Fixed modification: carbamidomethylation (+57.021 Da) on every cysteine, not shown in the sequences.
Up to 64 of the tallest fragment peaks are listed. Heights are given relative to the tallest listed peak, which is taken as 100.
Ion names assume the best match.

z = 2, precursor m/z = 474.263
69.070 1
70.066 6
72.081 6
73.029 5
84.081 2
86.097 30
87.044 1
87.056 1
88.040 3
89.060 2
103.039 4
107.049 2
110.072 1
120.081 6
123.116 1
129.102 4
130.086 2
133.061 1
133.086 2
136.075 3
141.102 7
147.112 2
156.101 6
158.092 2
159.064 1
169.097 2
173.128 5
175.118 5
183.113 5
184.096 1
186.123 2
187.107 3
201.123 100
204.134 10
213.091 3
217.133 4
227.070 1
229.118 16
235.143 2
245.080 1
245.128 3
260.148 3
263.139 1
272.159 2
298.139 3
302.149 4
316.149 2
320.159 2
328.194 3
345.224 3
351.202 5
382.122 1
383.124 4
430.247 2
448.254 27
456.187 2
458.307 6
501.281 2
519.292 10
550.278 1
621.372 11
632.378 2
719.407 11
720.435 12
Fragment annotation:
y1 +K	147.112
y2 +G	204.134
y3 +F	351.202
y4 +P	448.254
y5 +A	519.292
y5^2	260.148
y6 +L	632.378
y7 +S	719.407
b2 +DI	229.118
b3 +S	316.149
y1-H2O	129.102
y1-NH3	130.086
y2-H2O	186.123
y2-NH3	187.107
y4-H2O	430.247
b3-H2O	298.139
a1	88.040
a2	201.123
int(AP-CO)	141.102
int(AP)	169.097
int(PF-CO)	217.133
int(PF)	245.128
int(SLA)	272.159
int(PFG)	302.149
P immonium	70.066
K-NH3 immonium	84.081
L/I immonium	86.097
F immonium	120.081
Assignment: DISLAPFGK - 99%
Formula: C44H70N10O13
Calculated mass: 946.5124 Da
Intensity explained: 71%
Bonds covered: 7 of 8
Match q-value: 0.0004
From protein: Adenosylhomocysteinase (PFE1050w, P50250)
Location: 10-18
Organism: Plasmodium falciparum

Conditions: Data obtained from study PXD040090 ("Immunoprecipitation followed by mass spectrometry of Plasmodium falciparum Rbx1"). Sample organism: Plasmodium falciparum 3D7. Experimental condition: treatment: Myc-Trap immunoprecipitation; extract: anti-Myc immunoprecipitate eluate. Enzyme used for proteolysis: trypsin. Tandem mass spectra were obtained on Q Exactive HF by means of HCD fragmentation.